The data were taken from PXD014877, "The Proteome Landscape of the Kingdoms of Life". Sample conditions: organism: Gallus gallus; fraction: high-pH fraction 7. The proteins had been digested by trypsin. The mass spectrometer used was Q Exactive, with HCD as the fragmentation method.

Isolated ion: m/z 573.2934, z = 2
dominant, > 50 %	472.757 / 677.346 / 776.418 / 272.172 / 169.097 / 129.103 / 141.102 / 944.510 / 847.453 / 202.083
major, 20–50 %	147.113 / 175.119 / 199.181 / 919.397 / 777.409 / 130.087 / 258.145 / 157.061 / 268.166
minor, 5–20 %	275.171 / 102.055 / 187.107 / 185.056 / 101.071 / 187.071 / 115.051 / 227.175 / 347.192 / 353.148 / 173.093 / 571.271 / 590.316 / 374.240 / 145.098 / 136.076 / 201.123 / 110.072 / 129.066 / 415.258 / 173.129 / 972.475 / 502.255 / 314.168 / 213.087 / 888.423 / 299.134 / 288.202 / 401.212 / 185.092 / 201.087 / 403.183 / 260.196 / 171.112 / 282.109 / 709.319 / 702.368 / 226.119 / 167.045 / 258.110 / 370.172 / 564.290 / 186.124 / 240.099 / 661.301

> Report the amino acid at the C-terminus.
Lysine [K].

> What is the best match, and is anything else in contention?
* SNPAVSTDVQK - 99%

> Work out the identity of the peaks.
imm(Q) at 101.071 | y1-H2O at 129.103 | y1-NH3 at 130.087 | int(PA-CO) at 141.102 | y1 at 147.113 | int(PA) at 169.097 | int(AV) at 171.112 | b2-NH3 at 185.056 | int(VS) at 187.107 | b2 at 202.083 | y2-NH3 at 258.145 | int(PAV) at 268.166 | y2 at 275.171 | b3-NH3 at 282.109 | b3 at 299.134 | b4-NH3 at 353.148 | b4 at 370.172 | y3 at 374.240 | int(VSTD) at 403.183 | y9^2 at 472.757 | p-H2O^2 at 564.290 | int(PAVSTD) at 571.271 | y5 at 590.316 | y6 at 677.346 | y7 at 776.418 | y8 at 847.453 | y9 at 944.510

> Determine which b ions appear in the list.
b2, b3 and b4.

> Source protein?
Chromosome alignment-maintaining phosphoprotein 1 (CHAMP1, A0A8V0YM97, Gallus gallus), residues 531 to 541.

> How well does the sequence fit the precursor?
The calculated m/z comes out at 573.2935, for an error of -0.1 ppm.

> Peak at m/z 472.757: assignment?
Ion y9^2 is the peak at m/z 472.757: the last 9 residues (PAVSTDVQK), charge 2+.